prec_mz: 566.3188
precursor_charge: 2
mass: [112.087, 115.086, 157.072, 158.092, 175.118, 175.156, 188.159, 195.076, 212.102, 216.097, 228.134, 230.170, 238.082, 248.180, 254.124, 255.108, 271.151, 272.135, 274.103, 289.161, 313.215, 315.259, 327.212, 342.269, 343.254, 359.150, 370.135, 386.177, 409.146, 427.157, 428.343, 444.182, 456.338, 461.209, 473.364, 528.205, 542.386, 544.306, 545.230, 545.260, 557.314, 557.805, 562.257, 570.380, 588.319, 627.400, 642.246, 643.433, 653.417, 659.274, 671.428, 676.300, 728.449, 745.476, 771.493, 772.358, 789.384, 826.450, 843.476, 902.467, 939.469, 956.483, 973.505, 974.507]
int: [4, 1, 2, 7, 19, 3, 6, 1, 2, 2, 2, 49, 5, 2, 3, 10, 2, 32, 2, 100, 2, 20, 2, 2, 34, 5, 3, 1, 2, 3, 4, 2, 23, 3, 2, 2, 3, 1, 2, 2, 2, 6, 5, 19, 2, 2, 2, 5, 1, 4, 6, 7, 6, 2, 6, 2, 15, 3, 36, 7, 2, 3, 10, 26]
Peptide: (+229.16)-LLNTGDNR
Estimated probability: 99%
Molecular formula: C44[13C]4H83N14[15N]O16
Precursor mass error: -1.4 ppm
Intensity explained: 78%
Backbone bonds with an ion: 7 of 7
Source protein: Small ribosomal subunit protein mS39 (Ptcd3, Q14C51)
Taxon: Mus musculus
Residues whose order the peaks leave open: none
Annotation: 112.087 is Imm-R-17; 158.092 is y1-17; 175.118 is y1; 216.097 is internal NT; 228.134 is internal LN; 230.170 is whole tag; 271.151 is y2-18; 272.135 is y2-17; 274.103 is internal TGD; 289.161 is y2; 315.259 is a1; 343.254 is b1; 386.177 is y3-18; 428.343 is a2; 444.182 is y4-17; 456.338 is b2; 461.209 is y4; 542.386 is a3; 545.230 is y5-17; 557.314 is precursor-18(2+); 557.805 is precursor-17(2+); 562.257 is y5; 570.380 is b3; 643.433 is a4; 653.417 is b4-18; 659.274 is y6-17; 671.428 is b4; 676.300 is y6; 728.449 is b5; 772.358 is y7-17; 789.384 is y7; 826.450 is b6-17; 843.476 is b6

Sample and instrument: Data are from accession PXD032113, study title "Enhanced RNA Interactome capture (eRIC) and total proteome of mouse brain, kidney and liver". The specimen is from Mus musculus. Conditions of this sample: strain: C57BL/6J; genotype: wild type. Proteins were proteolysed with trypsin. Tandem mass spectra were obtained on Orbitrap Fusion Lumos.